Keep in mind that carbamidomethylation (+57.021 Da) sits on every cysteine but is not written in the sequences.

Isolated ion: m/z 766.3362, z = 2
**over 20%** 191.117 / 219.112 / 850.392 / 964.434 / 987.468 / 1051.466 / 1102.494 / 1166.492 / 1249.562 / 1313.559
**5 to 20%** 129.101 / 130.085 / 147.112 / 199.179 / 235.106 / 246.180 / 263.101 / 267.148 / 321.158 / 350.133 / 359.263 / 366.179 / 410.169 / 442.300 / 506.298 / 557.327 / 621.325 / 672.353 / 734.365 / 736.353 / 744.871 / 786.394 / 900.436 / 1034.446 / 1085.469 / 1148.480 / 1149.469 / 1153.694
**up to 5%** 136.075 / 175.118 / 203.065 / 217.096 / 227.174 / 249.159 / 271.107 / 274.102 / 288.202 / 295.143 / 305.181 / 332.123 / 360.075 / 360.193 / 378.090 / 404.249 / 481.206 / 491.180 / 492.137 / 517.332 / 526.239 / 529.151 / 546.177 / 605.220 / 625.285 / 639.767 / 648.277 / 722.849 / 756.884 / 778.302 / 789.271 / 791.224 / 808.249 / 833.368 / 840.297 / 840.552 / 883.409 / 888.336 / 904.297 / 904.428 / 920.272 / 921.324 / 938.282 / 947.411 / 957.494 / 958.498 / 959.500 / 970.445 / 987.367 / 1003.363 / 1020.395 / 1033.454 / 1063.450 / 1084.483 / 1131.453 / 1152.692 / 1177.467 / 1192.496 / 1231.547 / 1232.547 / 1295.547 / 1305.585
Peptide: AFFDSNNDDM(+15.99)LVK
How sure: 99%
Mods: oxidation on M10
Molecular formula: C66H98N16O24S
Matched intensity: 81%
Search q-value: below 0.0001
Observed mass: 1530.658 Da
Residues whose order the peaks leave open: A1-F2
Ion assignments:
  147.112 y1
  246.180 y2
  359.263 y3
  506.298 y4
  621.325 y5
  736.353 y6
  850.392 y7
  964.434 y8
  1051.466 y9
  526.239 y9^2
  1166.492 y10
  1313.559 y11
  219.112 b2
  366.179 b3
  481.206 b4
  129.101 y1-H2O
  130.085 y1-NH3
  442.300 y4-CH4SO
  557.327 y5-CH4SO
  672.353 y6-CH4SO
  786.394 y7-CH4SO
  833.368 y7-NH3
  900.436 y8-CH4SO
  947.411 y8-NH3
  987.468 y9-CH4SO
  1033.454 y9-H2O
  1034.446 y9-NH3
  1102.494 y10-CH4SO
  1148.480 y10-H2O
  1149.469 y10-NH3
  1249.562 y11-CH4SO
  1295.547 y11-H2O
  648.277 y11-H2O^2
  191.117 a2
  203.065 DS internal
  235.106 FD-CO internal
  263.101 FD internal
  267.148 FF-CO internal
  295.143 FF internal
  332.123 FDS-H2O internal
  350.133 FDS internal
  360.193 M(+15.99)LV internal
  410.169 FFD internal
  491.180 DDM(+15.99)L internal
  492.137 NDDM(+15.99) internal

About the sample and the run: Proteolytic enzyme: trypsin. Mass spectrometer Orbitrap Fusion Lumos, fragmentation HCD.